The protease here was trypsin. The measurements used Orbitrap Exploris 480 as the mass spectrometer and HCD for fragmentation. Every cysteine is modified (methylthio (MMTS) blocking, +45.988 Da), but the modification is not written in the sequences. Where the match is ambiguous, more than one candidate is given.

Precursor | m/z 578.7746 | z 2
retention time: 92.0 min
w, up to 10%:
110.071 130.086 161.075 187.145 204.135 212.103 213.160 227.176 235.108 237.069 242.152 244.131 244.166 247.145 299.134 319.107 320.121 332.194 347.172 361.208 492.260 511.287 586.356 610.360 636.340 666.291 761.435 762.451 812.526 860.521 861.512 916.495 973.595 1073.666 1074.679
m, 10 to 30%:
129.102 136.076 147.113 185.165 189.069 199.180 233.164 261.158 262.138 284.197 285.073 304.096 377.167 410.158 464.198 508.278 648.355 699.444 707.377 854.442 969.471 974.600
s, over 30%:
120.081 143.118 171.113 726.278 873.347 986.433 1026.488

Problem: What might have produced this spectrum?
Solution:
* AVLFCLSDDK: confident, 99%

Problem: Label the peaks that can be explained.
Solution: 143.118 a2; 873.347 y7; 171.113 b2; 986.433 y8; 726.278 y6; 120.081 imm. F; 262.138 y2; 129.102 y1-H2O; 464.198 y4; 233.164 int LF-CO; 284.197 b3; 261.158 int LF; 147.113 y1; 377.167 y3; 410.158 int LFC; 185.165 int VL-CO; 213.160 int VL; 130.086 y1-NH3; 244.131 y2-H2O

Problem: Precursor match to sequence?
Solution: That is an error of +3.7 ppm, since the calculated m/z is 578.7725.